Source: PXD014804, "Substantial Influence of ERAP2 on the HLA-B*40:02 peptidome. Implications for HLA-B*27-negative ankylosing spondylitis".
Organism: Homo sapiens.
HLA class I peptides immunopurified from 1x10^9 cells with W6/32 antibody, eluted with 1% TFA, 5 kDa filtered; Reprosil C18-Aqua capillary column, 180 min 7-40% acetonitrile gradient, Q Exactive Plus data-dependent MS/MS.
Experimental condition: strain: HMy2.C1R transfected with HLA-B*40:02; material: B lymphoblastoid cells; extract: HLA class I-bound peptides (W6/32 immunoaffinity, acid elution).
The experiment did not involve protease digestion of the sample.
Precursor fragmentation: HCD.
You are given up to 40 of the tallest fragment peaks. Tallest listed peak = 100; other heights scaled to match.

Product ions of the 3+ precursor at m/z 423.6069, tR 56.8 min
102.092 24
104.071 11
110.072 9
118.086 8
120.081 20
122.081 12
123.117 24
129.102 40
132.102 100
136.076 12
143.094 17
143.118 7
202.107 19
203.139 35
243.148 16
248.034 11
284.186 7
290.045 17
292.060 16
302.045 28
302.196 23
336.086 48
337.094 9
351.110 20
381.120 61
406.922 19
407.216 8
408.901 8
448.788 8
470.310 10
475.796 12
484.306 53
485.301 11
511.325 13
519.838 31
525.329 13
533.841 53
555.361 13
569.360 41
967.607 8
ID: KEKRLLQAVAL, probability 90%
Mods: none
Theoretical neutral mass: 1267.7976 Da
Explained intensity: 36%
Neutral mass: 1267.799 Da
Residues the ladder does not order: K1-Q7
Fragment matches: 132.102 -> y1; 203.139 -> y2; 448.788 -> b7²⁺; 967.607 -> b8; 484.306 -> b8²⁺; 533.841 -> b9²⁺; 569.360 -> b10²⁺; 475.796 -> b8-NH3²⁺; 525.329 -> b9-NH3²⁺